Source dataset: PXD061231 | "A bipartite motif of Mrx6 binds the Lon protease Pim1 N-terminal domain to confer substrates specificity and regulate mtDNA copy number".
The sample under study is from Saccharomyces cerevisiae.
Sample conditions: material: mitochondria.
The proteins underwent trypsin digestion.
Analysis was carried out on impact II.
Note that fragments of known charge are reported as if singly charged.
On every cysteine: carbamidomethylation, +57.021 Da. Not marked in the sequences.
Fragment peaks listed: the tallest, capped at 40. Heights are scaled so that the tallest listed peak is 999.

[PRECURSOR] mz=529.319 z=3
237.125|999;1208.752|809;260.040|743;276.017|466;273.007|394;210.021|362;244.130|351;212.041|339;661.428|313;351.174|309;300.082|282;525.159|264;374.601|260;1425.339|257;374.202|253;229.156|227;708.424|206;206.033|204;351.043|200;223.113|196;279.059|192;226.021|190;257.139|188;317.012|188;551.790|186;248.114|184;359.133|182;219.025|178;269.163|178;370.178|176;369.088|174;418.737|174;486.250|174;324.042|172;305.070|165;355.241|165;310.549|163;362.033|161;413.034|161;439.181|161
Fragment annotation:
mz,ion
1208.752,y12
661.428,y13(2+)
237.125,a2
Plausible peptides:
1) TYIGALPGRVVQALK | 0.60